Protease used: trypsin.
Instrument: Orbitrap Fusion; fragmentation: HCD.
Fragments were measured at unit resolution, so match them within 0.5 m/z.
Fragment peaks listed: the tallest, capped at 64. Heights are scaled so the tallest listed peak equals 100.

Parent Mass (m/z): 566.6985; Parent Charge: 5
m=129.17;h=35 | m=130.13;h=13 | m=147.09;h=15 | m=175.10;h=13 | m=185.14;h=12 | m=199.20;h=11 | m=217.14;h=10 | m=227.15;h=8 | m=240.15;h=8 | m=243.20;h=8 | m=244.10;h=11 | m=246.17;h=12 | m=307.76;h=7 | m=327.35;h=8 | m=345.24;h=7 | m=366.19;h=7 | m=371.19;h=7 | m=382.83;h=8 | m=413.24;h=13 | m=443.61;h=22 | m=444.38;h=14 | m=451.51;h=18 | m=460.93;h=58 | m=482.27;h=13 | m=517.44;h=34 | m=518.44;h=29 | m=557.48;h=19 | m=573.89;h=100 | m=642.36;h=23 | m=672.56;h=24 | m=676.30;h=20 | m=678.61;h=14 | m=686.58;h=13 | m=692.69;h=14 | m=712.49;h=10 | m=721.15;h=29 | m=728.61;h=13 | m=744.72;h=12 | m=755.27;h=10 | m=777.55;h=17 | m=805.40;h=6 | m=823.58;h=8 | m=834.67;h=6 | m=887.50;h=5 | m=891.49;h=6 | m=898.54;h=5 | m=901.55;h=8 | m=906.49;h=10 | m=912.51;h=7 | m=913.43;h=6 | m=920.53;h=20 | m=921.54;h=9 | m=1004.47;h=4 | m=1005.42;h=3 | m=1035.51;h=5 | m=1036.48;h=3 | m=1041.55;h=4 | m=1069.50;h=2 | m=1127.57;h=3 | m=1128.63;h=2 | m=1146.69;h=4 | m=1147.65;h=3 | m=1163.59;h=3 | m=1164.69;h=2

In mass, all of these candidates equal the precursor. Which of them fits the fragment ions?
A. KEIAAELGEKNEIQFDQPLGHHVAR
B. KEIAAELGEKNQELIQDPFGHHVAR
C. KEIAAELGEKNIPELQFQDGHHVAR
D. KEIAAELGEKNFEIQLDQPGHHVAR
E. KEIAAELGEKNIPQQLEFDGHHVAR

B fits best. The b and y ions that match come to 16 for A, 22 for B, 13 for C, 16 for D and 13 for E.

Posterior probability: 0.99
Matched peaks:
175.10 y1
240.15 b2-18
246.17 y2
345.24 y3
371.19 b3
460.93 y8(2+)
482.27 y4
642.36 b6
676.30 y6
692.69 y18(3+)
721.15 b13(2+)
777.55 b14(2+)
805.40 y7-18
823.58 y7
920.53 y8
921.54 y8 iso1
1035.51 y9
1036.48 y9 iso1
1041.55 a10
1069.50 b10
1163.59 y10
1164.69 y10 iso1